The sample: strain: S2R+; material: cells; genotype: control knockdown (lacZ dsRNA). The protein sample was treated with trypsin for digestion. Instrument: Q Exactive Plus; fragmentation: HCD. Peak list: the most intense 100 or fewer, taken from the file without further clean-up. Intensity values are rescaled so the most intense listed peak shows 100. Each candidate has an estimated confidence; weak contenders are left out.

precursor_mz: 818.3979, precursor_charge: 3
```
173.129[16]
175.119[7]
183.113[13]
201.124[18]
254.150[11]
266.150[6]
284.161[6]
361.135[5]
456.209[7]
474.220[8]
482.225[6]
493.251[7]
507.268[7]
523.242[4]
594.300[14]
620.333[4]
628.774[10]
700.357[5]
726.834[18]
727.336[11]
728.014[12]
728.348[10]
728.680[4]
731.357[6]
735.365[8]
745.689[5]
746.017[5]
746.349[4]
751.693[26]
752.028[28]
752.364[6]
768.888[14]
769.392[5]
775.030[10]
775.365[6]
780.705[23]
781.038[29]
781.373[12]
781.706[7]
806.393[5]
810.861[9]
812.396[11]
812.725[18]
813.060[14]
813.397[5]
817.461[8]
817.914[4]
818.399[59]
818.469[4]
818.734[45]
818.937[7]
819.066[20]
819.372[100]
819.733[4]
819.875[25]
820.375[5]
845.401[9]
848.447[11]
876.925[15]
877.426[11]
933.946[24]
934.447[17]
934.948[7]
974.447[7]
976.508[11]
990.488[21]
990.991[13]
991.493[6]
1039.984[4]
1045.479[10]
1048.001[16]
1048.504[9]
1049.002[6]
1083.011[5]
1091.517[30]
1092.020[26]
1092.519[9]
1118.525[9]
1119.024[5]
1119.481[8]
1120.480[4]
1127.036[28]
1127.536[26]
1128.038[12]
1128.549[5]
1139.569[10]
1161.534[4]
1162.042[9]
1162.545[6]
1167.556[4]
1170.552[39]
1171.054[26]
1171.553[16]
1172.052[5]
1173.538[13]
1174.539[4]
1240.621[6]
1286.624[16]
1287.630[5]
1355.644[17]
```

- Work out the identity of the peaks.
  {"173.129": "a2+", "175.119": "y1+", "183.113": "b2-H2O+", "201.124": "b2+", "254.150": "b3-H2O+", "361.135": "internal SASD", "456.209": "b5-H2O+", "474.220": "b5+", "507.268": "y4+", "523.242": "y9++", "594.300": "y5+", "700.357": "y12++", "728.014": "y19+++", "728.348": "y19+++ isotope", "728.680": "y19+++ 2nd isotope", "731.357": "y6+", "751.693": "y20+++", "752.028": "y20+++ isotope", "752.364": "y20+++ 2nd isotope", "768.888": "y13++", "769.392": "y13++ isotope", "780.705": "y21+++", "781.038": "y21+++ isotope", "781.373": "y21+++ 2nd isotope", "781.706": "y21+++ 3rd isotope", "812.396": "precursor-H2O+++", "812.725": "precursor-NH3+++", "813.060": "precursor-NH3+++ isotope", "813.397": "precursor-NH3+++ 2nd isotope", "818.399": "precursor+++", "818.734": "precursor+++ isotope", "819.066": "precursor+++ 2nd isotope", "845.401": "y7+", "876.925": "y15++", "877.426": "y15++ isotope", "933.946": "y16++", "934.447": "y16++ isotope", "934.948": "y16++ 2nd isotope", "974.447": "y8+", "990.488": "y17++", "990.991": "y17++ isotope", "991.493": "y17++ 2nd isotope", "1045.479": "y9+", "1048.001": "y18++", "1048.504": "y18++ isotope", "1049.002": "y18++ 2nd isotope", "1091.517": "y19++", "1092.020": "y19++ isotope", "1092.519": "y19++ 2nd isotope", "1118.525": "y20-NH3++", "1119.024": "y20-NH3++ isotope", "1127.036": "y20++", "1127.536": "y20++ isotope", "1128.038": "y20++ 2nd isotope", "1128.549": "y20++ 3rd isotope", "1139.569": "a11+", "1161.534": "y21-H2O++", "1162.042": "y21-NH3++", "1162.545": "y21-NH3++ isotope", "1167.556": "b11+", "1170.552": "y21++", "1171.054": "y21++ isotope", "1171.553": "y21++ 2nd isotope", "1172.052": "y21++ 3rd isotope", "1173.538": "y10+", "1174.539": "y10+ isotope", "1286.624": "y11+", "1287.630": "y11+ isotope"}

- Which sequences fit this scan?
  ISASDLNSEHIIQAENHSFANR
Chance of being right: 99%
Also possible: none